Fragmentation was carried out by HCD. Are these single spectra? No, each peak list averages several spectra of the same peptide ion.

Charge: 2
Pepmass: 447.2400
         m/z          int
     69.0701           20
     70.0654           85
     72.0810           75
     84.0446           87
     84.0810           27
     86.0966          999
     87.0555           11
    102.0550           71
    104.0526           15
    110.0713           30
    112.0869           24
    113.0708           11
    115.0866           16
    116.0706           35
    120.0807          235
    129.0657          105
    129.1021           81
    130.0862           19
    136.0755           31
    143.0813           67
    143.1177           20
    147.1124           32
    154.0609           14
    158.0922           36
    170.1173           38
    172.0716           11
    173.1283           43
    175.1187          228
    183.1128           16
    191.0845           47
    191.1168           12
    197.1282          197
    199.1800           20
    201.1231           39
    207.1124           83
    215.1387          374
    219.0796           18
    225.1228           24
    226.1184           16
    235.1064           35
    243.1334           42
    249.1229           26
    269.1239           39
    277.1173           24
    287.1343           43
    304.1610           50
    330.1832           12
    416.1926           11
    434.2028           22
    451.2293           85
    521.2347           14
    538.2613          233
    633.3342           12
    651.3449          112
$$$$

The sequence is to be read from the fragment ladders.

Since the precursor at m/z 447.2400 has charge 2+, its neutral mass is 892.465 Da.

y series from the C-terminal end, starting value H2O + H+ (19.018):
y1 175.1187: +156.1009 = R
y2 304.1610: +129.0423 = E
y3 451.2293: +147.0683 = F
y4 538.2613: +87.0320 = S
y5 651.3449: +113.0836 = L/I
Remainder from the last y ion to MH+: 242.13 = possibly E + L/I, or K + N

From these steps alone: [242.13 Da]LSFER. L = Leu or Ile.

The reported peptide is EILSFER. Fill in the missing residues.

EI accounts for the 242.13 gap (calc. 242.127).
The whole peptide comes to 892.465 Da, against 892.465 measured.

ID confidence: firm, 99%
Peak labels:
m/z 175.1187: y1
m/z 304.1610: y2
m/z 451.2293: y3
m/z 538.2613: y4
m/z 651.3449: y5
m/z 243.1334: b2
m/z 158.0922: y1-NH3
m/z 287.1343: y2-NH3
m/z 434.2028: y3-NH3
m/z 521.2347: y4-NH3
m/z 633.3342: y5-H2O
m/z 225.1228: b2-H2O
m/z 102.0550: a1
m/z 215.1387: a2
m/z 173.1283: LS-CO internal
m/z 183.1128: LS-H2O internal
m/z 201.1231: LS internal
m/z 207.1124: SF-CO internal
m/z 235.1064: SF internal
m/z 249.1229: FE-CO internal
m/z 277.1173: FE internal
m/z 84.0446: E-H2O immonium
m/z 86.0966: L/I immonium
m/z 112.0869: R-NH3 immonium
m/z 120.0807: F immonium